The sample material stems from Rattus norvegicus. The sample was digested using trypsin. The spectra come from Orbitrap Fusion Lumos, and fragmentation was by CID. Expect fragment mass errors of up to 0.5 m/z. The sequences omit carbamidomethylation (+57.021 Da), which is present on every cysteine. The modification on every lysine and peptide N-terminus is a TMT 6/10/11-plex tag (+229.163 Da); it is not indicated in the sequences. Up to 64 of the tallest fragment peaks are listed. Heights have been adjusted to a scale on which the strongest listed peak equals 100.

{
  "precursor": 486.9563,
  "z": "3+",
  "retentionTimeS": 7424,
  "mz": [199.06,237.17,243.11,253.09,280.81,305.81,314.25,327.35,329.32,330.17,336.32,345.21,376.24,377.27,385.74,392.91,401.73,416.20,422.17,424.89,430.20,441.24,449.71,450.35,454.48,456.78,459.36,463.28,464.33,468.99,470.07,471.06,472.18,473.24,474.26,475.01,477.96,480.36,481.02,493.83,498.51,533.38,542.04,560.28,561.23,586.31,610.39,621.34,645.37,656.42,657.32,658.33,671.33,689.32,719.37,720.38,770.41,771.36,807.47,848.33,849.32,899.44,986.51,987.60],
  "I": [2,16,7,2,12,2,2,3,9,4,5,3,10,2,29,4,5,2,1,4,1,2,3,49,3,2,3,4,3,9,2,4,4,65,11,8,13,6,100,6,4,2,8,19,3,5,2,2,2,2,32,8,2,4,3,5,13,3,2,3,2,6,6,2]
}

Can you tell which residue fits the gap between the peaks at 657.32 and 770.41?
That is a gap of 113.09, so it matches leucine or isoleucine (L/I) (residue mass 113.08).

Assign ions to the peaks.
376.24 (y1 +K) | 560.28 (y3 +SP) | 280.81 (y3 2+) | 689.32 (y4 +E) | 401.73 (y5 2+ +L) | 586.31 (b3 +DQL) | 657.32 (b4 +A) | 329.32 (b4 2+) | 770.41 (b5 +L) | 385.74 (b5 2+) | 899.44 (b6 +E) | 450.35 (b6 2+) | 671.33 (y4-H2O) | 237.17 (y2 2+ or b2 2+) | 473.24 (y2 or b2) | 481.02 (parent-H2O 3+) | 377.27 (y1 isotope) | 561.23 (y3 isotope) | 658.33 (b4 isotope) | 771.36 (b5 isotope)

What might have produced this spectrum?
DQLALESPK
Estimated confidence: 99%
Next best: -

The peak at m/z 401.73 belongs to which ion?
The signal at m/z 401.73 corresponds to y5 2+, namely the last 5 residues (LESPK), charge 2+.

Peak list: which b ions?
b3, b4, b5 and b6.

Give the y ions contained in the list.
y1, y3, y4 and y5.

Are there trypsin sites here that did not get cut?
No missed cleavages.